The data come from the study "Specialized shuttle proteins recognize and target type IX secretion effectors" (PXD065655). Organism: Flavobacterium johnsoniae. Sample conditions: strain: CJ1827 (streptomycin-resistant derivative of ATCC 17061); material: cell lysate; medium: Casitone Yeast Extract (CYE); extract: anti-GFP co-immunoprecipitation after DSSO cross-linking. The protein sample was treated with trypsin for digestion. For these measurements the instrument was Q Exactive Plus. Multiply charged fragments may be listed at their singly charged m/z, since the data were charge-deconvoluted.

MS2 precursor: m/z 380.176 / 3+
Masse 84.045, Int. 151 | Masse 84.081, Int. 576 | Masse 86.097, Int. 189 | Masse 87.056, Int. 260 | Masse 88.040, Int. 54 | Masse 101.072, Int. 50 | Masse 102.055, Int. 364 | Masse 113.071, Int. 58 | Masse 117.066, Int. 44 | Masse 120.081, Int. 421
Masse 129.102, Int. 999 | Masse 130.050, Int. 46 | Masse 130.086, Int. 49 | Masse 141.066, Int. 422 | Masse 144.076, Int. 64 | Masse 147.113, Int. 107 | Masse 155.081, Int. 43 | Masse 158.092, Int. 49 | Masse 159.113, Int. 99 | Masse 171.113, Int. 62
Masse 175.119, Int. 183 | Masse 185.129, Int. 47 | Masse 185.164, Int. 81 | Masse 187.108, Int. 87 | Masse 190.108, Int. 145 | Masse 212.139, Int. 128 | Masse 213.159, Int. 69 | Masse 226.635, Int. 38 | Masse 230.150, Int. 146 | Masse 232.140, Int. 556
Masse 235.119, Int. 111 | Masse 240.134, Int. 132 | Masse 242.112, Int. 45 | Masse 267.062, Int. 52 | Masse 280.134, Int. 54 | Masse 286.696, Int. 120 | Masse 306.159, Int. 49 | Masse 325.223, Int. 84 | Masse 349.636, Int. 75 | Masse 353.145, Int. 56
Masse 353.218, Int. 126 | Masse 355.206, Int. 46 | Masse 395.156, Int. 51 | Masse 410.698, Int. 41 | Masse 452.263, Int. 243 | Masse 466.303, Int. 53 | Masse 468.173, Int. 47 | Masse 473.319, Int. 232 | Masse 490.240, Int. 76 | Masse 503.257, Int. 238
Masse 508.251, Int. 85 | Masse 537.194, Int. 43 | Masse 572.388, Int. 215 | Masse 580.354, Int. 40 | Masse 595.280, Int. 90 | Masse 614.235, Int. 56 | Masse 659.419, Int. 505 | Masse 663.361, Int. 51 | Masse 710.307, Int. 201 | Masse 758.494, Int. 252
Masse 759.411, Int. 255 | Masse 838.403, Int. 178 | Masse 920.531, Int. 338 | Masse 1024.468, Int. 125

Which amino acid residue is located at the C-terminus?
Arginine [R].

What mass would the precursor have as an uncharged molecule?
1137.506 Da, obtained as 3 × (m/z − 1.00728).

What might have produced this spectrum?
NGEKDSEFGR (0.99)

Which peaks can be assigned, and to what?
84.045 imm E-H2O, 84.081 imm K-NH3, 87.056 a1, 88.040 imm D, 102.055 imm E, 120.081 imm F, 144.076 a2, 158.092 y1-NH3, 175.119 y1, 190.108 y3++, 232.140 y2, 410.698 y7-H2O++, 490.240 y4-H2O, 508.251 y4, 595.280 y5, 614.235 b6-NH3, 710.307 y6, 838.403 y7, 1024.468 y9